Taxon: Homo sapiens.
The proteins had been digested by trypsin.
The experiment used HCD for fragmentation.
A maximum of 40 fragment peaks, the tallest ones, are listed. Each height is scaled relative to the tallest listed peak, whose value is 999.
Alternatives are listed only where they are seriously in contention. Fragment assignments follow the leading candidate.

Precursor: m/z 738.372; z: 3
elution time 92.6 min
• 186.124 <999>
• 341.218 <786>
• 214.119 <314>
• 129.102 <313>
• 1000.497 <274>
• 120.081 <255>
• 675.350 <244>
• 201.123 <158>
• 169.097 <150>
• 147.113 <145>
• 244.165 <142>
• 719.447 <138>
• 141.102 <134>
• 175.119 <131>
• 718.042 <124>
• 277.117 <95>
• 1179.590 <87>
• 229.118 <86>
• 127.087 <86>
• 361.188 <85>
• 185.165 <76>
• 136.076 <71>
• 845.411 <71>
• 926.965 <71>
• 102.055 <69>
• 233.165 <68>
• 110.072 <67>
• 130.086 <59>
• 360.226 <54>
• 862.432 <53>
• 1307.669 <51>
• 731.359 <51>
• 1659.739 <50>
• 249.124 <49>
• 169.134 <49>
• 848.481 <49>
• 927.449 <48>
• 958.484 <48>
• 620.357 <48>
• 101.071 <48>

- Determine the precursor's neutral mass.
  The neutral mass is 2212.094 Da, from (m/z − 1.00728) × 3.

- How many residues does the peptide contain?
  20 residues in total.

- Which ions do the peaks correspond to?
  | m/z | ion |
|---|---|
| 147.113 | y1 |
| 244.165 | y2 |
| 341.218 | y3 |
| 719.447 | y7 |
| 360.226 | y7²⁺ |
| 848.481 | y8 |
| 1179.590 | y11 |
| 926.965 | y17²⁺ |
| 1000.497 | y18²⁺ |
| 214.119 | b2 |
| 361.188 | b3 |
| 129.102 | y1-H2O |
| 130.086 | y1-NH3 |
| 186.124 | a2 |
| 141.102 | int(PA-CO) |
| 169.097 | int(PA) |
| 249.124 | int(FE-CO) |
| 277.117 | int(FE) |
| 102.055 | imm. E |
| 120.081 | imm. F |

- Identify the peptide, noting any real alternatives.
  NVFEETSVKSEDEPPALPPK, probability 99%

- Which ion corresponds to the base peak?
  That's a2 at m/z 186.124, in other words the first 2 residues (NV), charge 1+, minus CO.

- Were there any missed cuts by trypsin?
  Count: 1. Location: after K9.